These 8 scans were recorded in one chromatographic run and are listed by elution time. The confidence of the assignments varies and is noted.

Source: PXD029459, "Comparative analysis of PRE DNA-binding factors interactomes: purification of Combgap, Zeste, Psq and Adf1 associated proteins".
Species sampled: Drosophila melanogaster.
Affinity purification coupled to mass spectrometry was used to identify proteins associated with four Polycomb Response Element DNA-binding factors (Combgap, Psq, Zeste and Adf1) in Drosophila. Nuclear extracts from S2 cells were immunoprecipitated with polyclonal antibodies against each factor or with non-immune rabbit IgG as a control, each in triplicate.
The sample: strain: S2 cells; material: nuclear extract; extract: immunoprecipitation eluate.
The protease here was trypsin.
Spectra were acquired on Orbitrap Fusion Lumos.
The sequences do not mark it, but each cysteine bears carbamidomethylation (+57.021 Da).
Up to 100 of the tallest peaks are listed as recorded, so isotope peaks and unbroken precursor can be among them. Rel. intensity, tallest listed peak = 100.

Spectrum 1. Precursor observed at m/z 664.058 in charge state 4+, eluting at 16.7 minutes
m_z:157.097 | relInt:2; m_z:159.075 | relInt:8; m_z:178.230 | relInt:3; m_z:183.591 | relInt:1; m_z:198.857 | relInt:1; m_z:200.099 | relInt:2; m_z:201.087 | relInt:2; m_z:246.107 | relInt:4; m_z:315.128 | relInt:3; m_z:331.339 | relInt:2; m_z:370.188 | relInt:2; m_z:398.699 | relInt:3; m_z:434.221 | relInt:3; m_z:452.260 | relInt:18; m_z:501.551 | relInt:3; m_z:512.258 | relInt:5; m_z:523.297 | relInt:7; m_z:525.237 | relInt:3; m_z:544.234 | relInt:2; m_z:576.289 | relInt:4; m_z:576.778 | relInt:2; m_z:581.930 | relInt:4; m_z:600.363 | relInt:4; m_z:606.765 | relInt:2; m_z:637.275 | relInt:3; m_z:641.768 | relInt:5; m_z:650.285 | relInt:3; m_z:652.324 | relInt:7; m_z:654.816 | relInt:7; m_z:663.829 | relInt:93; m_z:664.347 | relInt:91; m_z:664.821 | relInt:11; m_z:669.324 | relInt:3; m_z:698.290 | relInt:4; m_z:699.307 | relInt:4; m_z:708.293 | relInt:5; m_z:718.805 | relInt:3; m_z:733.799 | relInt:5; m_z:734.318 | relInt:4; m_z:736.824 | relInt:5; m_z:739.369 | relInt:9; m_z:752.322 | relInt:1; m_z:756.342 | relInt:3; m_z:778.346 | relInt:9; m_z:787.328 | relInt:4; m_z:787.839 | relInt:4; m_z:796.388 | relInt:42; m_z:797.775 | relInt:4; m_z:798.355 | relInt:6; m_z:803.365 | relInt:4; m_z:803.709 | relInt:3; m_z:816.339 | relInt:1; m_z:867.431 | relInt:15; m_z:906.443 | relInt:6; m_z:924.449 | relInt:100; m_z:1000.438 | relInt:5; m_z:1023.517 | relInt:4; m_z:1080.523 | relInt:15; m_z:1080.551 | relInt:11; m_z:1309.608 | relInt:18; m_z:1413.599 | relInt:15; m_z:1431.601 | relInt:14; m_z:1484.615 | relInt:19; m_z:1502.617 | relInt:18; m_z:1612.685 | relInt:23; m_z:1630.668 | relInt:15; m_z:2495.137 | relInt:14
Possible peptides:
1) TGSSTSEAHAATTDGGAAGVGAGSEAPAHK: 0.90
Bond coverage: 13 of 29 | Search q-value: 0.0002 | Species: Drosophila melanogaster | Precursor neutral mass: 2652.203 Da | Order taken from the database: T1-G2, S4-A11, T12-G16, S24-E25, P27-K30
Labelled peaks: 157.10 [int. GV], 159.08 [b2], 201.09 [int. EA], 246.11 [b3], 315.13 [b4-H2O], 370.19 [y7++], 398.70 [y8++], 434.22 [y9++], 452.26 [y4], 512.26 [y11++], 523.30 [y5], 576.29 [y13++], 650.29 [b14-H2O++], 739.37 [y7], 778.35 [b18-H2O++], 787.33 [b18++], 796.39 [y8], 803.37 [y27+++], 867.43 [y9], 906.44 [y10-H2O], 924.45 [y10], 1000.44 [b11], 1023.52 [y11], 1080.55 [y12], 1413.60 [b16-H2O], 1431.60 [b16], 1484.62 [b17-H2O], 1502.62 [b17], 1612.69 [b19-H2O], 1630.67 [b19], 2495.14 [y28]

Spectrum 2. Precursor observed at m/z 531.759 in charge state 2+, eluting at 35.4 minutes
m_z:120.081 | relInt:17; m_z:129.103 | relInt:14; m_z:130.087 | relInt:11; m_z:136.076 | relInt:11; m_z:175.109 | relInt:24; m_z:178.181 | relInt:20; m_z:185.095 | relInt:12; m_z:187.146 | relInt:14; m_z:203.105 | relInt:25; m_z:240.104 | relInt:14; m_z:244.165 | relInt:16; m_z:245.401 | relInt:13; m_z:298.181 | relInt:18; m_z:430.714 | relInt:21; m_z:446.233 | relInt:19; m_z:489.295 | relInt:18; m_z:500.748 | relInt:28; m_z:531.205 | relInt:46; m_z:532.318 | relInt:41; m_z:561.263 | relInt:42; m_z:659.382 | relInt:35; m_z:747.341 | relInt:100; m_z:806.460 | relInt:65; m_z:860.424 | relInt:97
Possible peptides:
1) TTLWDDSPK: 0.99
Bond coverage: 5 of 8 | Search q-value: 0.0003 | Species: Drosophila melanogaster | Precursor neutral mass: 1061.503 Da | Order taken from the database: D6-S7, P8-K9
Labelled peaks: 129.10 [y1-H2O], 130.09 [y1-NH3], 175.11 [a2], 185.10 [b2-H2O], 203.11 [b2], 244.17 [y2], 298.18 [b3-H2O], 430.71 [y7++], 446.23 [y4], 561.26 [y5], 747.34 [y6], 860.42 [y7]

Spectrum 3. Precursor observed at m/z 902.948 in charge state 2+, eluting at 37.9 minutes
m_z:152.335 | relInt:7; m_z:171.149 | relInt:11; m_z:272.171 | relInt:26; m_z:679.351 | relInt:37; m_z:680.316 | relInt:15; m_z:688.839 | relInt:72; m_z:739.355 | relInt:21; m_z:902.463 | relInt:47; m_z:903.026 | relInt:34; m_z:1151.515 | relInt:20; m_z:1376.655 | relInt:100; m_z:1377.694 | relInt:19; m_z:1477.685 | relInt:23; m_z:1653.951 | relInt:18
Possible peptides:
1) VVETPQNEQTPFYPR: 0.90
Bond coverage: 4 of 14 | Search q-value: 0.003 | Species: Drosophila melanogaster | Precursor neutral mass: 1803.881 Da | Order taken from the database: V1-E3, P5-T10, P11-Y13, P14-R15
Labelled peaks: 171.15 [a2], 272.17 [y2], 679.35 [y5], 680.32 [y11-NH3++], 688.84 [y11++], 739.36 [y12++], 1376.66 [y11], 1477.69 [y12]

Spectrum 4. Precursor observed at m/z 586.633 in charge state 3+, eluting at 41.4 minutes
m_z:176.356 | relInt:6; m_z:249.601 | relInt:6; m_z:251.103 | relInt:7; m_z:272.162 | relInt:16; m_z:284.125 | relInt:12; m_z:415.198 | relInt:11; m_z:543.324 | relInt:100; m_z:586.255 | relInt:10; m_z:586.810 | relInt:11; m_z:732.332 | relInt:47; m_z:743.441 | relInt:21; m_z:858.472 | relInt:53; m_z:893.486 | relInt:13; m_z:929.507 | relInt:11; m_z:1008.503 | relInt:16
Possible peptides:
1) QM(+15.99)LGATNPADSLPGTIR: 0.90
Bond coverage: 5 of 16 | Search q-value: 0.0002 | Species: Drosophila melanogaster | Precursor neutral mass: 1756.877 Da | Order taken from the database: Q1-N7, S11-L12, P13-R17
Labelled peaks: 272.16 [y5++], 284.13 [int. PAD], 543.32 [y5], 732.33 [b7], 743.44 [y7], 858.47 [y8], 929.51 [y9]

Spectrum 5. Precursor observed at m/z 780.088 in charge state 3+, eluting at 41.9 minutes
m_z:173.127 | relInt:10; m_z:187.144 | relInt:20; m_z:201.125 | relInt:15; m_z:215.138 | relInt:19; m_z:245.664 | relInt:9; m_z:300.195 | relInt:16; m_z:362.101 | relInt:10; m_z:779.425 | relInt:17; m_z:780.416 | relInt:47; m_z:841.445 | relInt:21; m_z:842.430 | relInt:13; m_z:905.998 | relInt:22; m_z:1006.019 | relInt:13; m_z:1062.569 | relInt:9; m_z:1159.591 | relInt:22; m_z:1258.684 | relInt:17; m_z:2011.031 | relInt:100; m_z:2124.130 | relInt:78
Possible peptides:
1) TLLAEEISQADKPQAEEPLKK: 0.60
2) something else: 0.40
Precursor neutral mass: 2337.242 Da
Labelled peaks: 187.14 [a2], 215.14 [b2], 841.45 [y15++], 906.00 [y16++], 1006.02 [y18++], 1062.57 [y19++], 2011.03 [y18], 2124.13 [y19]

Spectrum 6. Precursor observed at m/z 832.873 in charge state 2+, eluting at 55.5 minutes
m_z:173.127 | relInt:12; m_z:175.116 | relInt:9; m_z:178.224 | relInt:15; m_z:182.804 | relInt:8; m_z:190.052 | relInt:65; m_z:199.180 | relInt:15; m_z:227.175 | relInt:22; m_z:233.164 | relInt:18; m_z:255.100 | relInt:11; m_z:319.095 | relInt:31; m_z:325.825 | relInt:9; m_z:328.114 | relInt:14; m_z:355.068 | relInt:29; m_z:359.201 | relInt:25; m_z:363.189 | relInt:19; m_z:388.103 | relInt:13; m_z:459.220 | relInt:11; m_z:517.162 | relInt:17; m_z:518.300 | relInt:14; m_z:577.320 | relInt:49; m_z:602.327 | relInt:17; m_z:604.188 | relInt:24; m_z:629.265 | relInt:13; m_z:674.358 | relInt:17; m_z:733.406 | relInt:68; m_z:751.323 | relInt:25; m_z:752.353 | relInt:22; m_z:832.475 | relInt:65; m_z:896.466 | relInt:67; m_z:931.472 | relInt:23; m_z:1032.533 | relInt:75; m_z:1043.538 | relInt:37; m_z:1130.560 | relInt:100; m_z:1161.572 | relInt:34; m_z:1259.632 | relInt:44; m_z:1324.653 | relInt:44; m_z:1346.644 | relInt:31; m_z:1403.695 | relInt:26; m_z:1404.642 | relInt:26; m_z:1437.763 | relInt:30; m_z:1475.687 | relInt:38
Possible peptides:
1) (+42.01)-M(+15.99)ESESFYGVTLSEK: 0.99
Bond coverage: 9 of 13 | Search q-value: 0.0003 | Species: Drosophila melanogaster | Precursor neutral mass: 1663.731 Da | Order taken from the database: G8-V9, T10-L11, S12-K14
Labelled peaks: 190.05 [b1], 319.10 [b2], 363.19 [y3], 517.16 [b4-H2O], 577.32 [y5], 604.19 [b5-H2O], 733.41 [y7], 896.47 [y8], 1043.54 [y9], 1130.56 [y10], 1259.63 [y11], 1346.64 [y12], 1475.69 [y13]

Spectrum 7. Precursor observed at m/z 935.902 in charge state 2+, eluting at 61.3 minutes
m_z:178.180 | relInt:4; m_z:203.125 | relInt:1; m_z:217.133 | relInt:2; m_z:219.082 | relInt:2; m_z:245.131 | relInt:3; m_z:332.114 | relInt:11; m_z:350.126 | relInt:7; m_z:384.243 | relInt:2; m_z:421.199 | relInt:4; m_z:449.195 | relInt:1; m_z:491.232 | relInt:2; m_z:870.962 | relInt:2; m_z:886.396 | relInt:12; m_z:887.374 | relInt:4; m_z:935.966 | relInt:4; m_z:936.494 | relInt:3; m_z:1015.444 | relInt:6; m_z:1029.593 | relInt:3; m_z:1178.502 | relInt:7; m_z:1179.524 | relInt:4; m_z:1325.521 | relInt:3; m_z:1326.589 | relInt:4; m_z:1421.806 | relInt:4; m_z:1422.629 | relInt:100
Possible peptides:
1) MSMVPFYEPYYCQR: 0.90
Bond coverage: 6 of 13 | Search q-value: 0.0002 | Species: Drosophila melanogaster | Precursor neutral mass: 1869.789 Da | Order taken from the database: M1-S2, P5-F6, P9-R14
Labelled peaks: 219.08 [b2], 245.13 [int. PF], 332.11 [b3-H2O], 350.13 [b3], 421.20 [a4], 449.20 [b4], 886.40 [y6], 1015.44 [y7], 1178.50 [y8], 1422.63 [y10]

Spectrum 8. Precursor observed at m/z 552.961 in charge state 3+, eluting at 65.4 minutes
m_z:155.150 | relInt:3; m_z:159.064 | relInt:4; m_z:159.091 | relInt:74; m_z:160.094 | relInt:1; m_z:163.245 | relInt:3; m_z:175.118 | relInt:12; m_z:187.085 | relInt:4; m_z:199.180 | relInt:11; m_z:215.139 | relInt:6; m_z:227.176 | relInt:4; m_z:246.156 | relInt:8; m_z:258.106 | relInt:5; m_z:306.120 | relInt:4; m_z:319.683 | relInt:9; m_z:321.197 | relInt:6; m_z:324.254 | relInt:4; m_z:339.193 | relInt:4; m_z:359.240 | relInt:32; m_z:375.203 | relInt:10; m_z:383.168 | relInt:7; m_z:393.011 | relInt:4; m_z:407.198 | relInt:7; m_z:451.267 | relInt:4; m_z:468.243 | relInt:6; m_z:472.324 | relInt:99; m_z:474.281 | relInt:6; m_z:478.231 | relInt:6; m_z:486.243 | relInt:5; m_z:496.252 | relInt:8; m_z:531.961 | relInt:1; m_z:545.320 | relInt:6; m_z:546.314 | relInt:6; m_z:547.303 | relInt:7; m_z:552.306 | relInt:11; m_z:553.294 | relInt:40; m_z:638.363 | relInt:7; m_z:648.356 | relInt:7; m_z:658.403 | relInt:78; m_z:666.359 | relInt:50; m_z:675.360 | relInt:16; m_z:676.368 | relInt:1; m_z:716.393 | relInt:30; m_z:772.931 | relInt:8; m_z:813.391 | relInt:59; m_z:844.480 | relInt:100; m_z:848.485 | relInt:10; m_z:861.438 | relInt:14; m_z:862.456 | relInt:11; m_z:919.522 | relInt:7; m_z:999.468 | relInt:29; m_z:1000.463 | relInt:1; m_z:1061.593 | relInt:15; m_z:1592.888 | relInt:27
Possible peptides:
1) SAHSIGLM(+15.99)WWLLAR: 0.99
Bond coverage: 9 of 13 | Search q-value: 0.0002 | Precursor neutral mass: 1655.861 Da | Order taken from the database: S1-S4, G6-L7
Labelled peaks: 159.09 [immonium W], 160.09 [immonium W iso1], 175.12 [y1], 199.18 [int. LL-CO], 227.18 [int. LL], 246.16 [y2], 321.20 [y5-NH3++], 359.24 [y3], 383.17 [b4], 407.20 [b8++], 472.32 [y4], 496.25 [b5], 638.36 [a7], 648.36 [b7-H2O], 658.40 [y5], 666.36 [b7], 813.39 [b8], 844.48 [y6], 999.47 [b9], 1000.46 [b9 iso1]